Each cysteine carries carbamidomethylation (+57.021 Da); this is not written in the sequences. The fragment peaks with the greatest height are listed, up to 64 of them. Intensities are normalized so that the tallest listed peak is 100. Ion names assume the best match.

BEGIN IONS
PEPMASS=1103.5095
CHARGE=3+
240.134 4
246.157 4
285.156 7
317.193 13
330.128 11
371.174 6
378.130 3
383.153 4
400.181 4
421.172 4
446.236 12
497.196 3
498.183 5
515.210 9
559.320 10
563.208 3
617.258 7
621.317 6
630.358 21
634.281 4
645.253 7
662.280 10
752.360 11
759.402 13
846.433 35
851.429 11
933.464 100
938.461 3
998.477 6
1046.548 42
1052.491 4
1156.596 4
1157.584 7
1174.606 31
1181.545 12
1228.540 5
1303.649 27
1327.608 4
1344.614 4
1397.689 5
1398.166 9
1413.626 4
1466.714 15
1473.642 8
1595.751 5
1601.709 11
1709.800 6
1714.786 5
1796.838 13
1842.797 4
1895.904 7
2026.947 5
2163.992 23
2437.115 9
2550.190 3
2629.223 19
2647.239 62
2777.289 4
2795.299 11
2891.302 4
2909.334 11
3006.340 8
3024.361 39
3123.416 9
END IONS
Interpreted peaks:
- y2, 246.16
- y3, 317.19
- y4, 446.24
- y5, 559.32
- y6, 630.36
- y7, 759.40
- y8, 846.43
- y9, 933.46
- y10, 1046.55
- y11, 1174.61
- y12, 1303.65
- y13, 1466.71
- y14, 1595.75
- y15, 1709.80
- y16, 1796.84
- y17, 1895.90
- y18, 2026.95
- y19, 2163.99
- y21, 2437.12
- y22, 2550.19
- y23, 2647.24
- y25, 2909.33
- y26, 3024.36
- y27, 3123.42
- b3, 285.16
- b4, 400.18
- b5, 515.21
- b6, 662.28
- b12, 1413.63
- b16, 1842.80
- y11-H2O, 1156.60
- y11-NH3, 1157.58
- y23-H2O, 2629.22
- y24-NH3, 2777.29
- y25-H2O, 2891.30
- y26-H2O, 3006.34
- b4-NH3, 383.15
- b5-H2O, 497.20
- b5-NH3, 498.18
- b6-NH3, 645.25
- a6, 634.28
- int(VDD), 330.13
- int(PLC), 371.17
- int(DDF), 378.13
- int(YEQ), 421.17
- int(PLCIH), 621.32
- int(PLCIHM), 752.36
Interpretation: ANVDDFPLCIHMVSNEYEQLSSEALEAAR - almost certain, 99%
Modifications: only the fixed ones | Molecular formula: C141H218N38O50S2 | Monoisotopic mass: 3307.5125 Da | Precursor mass error: -1.8 ppm | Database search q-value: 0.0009 | Species: Verticillium dahliae | Precursor neutral mass: 3307.507 Da

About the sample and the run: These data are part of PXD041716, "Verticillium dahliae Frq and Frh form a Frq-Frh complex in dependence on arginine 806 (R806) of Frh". Species sampled: Verticillium dahliae JR2. The sample: strain: JR2; material: mycelium; medium: simulated xylem medium; time: 2 days; extract: GFP pull-down eluate. Peptides were generated by digestion with trypsin. The spectra were recorded on Q Exactive HF. The software merged each recognised isotope cluster into one peak at charge 1.